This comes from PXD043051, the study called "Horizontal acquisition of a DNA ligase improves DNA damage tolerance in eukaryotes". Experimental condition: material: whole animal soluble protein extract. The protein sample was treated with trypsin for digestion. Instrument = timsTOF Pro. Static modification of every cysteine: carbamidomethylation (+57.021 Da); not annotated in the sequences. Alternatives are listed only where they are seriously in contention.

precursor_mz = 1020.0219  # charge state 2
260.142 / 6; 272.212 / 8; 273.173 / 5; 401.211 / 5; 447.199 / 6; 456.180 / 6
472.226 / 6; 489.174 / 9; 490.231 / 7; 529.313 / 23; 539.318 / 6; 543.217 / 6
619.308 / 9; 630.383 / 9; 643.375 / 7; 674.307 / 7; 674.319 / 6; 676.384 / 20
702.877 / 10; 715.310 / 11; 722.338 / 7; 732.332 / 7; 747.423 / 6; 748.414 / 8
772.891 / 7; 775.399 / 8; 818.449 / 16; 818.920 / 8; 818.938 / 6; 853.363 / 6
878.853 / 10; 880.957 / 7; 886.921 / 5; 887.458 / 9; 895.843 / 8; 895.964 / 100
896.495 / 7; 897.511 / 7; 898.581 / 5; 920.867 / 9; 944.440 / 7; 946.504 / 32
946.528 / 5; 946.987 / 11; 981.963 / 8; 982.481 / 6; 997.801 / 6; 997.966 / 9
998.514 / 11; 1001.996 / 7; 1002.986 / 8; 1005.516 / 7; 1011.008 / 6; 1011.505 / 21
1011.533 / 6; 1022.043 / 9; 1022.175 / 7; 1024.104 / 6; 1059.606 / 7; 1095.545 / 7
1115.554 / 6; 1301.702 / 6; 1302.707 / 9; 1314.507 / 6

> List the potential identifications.
FTPGSFTNQIQAAFKEPR 0.99

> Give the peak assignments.
y3+ (401.211), b5-H2O+ (472.226), b5+ (490.231), y4+ (529.313), y5+ (676.384), y6+ (747.423), y13++ (775.399), y7+ (818.449), y14++ (818.920), y16-NH3++ (887.458), y16++ (895.964), y8+ (946.504), prec-H2O++ (1011.008), prec-NH3++ (1011.505), y9+ (1059.606), y11+ (1301.702), y11+ isotope (1302.707)

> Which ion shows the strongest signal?
m/z 895.964 is identified as y16++, representing the last 16 residues (PGSFTNQIQAAFKEPR), charge 2+.

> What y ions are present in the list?
y3, y4, y5, y6, y7, y8, y9, y11, y13, y14 and y16.